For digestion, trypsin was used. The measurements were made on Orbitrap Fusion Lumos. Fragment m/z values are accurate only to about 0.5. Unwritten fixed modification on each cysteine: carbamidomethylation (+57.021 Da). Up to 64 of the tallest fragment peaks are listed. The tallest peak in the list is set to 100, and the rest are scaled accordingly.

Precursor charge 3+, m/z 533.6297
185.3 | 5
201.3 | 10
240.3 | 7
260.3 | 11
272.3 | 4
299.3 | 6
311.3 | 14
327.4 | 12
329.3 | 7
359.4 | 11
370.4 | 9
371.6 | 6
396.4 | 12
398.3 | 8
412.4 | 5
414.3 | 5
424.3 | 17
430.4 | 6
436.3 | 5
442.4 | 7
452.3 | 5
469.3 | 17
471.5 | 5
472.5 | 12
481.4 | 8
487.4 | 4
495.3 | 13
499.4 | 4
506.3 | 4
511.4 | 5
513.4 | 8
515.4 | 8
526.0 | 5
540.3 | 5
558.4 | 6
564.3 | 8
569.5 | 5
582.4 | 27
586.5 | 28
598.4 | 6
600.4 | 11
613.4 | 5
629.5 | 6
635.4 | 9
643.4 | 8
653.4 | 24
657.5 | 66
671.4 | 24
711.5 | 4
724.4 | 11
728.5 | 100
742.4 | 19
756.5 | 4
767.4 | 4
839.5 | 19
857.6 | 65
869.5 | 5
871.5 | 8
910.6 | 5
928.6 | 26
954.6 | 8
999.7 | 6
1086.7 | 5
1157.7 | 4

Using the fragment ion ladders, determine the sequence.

At charge 3+, a precursor m/z of 533.6297 gives a neutral mass of 1597.867 Da.

y series, C-terminal residue first, counted from water plus a proton (19.018):
y2 260.3: +241.3 = possibly K/Q + L/I (order not shown)
y3 359.4: +99.1 = V
y4 472.5: +113.1 = L/I
y5 586.5: +114.0 = N
y6 657.5: +71.0 = A
y7 728.5: +71.0 = A
y8 857.6: +129.1 = E
y9 928.6: +71.0 = A
y10 999.7: +71.1 = A
y11 1086.7: +87.0 = S
y12 1157.7: +71.0 = A
Subtracting the last y ion from MH+: 441.2 = a gap (residues unknown)

From the N-terminus, the b series, with one proton (1.007) as its origin:
b ion 442.4: +441.4 = a gap (residues unknown)
b ion 513.4: +71.0 = A
b ion 600.4: +87.0 = S
b ion 671.4: +71.0 = A
b ion 742.4: +71.0 = A
b ion 871.5: +129.1 = E

These steps get as far as [gap 441.4]ASAAEAANLV[gap 241.3], leaving the gaps open. I and L are not distinguished.

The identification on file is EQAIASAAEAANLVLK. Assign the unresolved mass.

EQAI accounts for the 441.4 gap (calc. 441.222).
LK accounts for the 241.3 gap (calc. 241.179).
Its calculated mass is 1597.868 Da, and the precursor gives 1597.867.

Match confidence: 0.99
Interpreted peaks: 260.3 (y2); 311.3 (b3-H2O); 359.4 (y3); 414.3 (a4); 424.3 (b4-H2O); 436.3 (b9^2+); 442.4 (b4); 472.5 (y4); 495.3 (b5-H2O); 513.4 (b5); 564.3 (b12^2+); 569.5 (y5-NH3); 582.4 (b6-H2O); 586.5 (y5); 600.4 (b6); 643.4 (a7); 653.4 (b7-H2O); 657.5 (y6); 671.4 (b7); 711.5 (y7-NH3); 724.4 (b8-H2O); 728.5 (y7); 742.4 (b8); 839.5 (y8-H2O); 857.6 (y8); 871.5 (b9); 910.6 (y9-H2O); 928.6 (y9); 999.7 (y10); 1086.7 (y11); 1157.7 (y12)